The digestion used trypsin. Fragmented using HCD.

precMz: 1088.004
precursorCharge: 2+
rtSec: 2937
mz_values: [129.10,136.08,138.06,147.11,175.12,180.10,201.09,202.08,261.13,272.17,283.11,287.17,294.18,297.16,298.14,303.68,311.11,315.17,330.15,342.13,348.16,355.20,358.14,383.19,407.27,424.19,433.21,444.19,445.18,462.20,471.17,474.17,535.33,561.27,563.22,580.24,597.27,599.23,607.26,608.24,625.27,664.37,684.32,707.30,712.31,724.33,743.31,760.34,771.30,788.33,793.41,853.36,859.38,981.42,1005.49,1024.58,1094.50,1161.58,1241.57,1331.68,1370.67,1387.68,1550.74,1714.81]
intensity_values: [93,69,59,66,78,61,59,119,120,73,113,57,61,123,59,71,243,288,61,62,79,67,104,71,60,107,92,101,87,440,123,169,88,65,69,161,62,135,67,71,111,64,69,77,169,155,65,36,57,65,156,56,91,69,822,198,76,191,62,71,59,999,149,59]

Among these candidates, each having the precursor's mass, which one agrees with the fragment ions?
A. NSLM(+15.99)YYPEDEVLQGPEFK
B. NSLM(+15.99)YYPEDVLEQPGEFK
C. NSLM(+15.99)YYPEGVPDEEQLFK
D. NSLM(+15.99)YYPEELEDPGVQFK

C (NSLM(+15.99)YYPEGVPDEEQLFK). Matched fragment ions of the b and y series: 10 for A, 10 for B, 15 for C and 10 for D.

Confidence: confident
Annotated peaks: 1387.68 (y12), 1005.49 (y8), 462.20 (b4), 315.17 (b3), 311.11 (int M(+15.99)Y), 1161.58 (y10), 474.17 (int M(+15.99)YY), 712.31 (int PDEEQL), 793.41 (y6), 724.33 (b6-CH4SO), 1550.74 (y13), 599.23 (int PDEEQ), 471.17 (int PDEE), 297.16 (b3-H2O), 261.13 (int LM(+15.99)), 202.08 (b2), 283.11 (int M(+15.99)Y-CO), 625.27 (b5), 424.19 (int LM(+15.99)Y), 444.19 (b4-H2O), 129.10 (y1-H2O), 535.33 (y4), 445.18 (b4-NH3), 348.16 (int SLM(+15.99)), 383.19 (int PEGV), 608.24 (b5-NH3), 136.08 (immonium Y), 607.26 (b5-H2O), 147.11 (y1), 788.33 (b6), 561.27 (b5-CH4SO), 664.37 (y5), 342.13 (int PDE), 597.27 (a5), 294.18 (y2), 330.15 (int SLM(+15.99)-H2O), 407.27 (y3), 298.14 (b3-NH3), 771.30 (b6-NH3), 287.17 (a3), 760.34 (a6)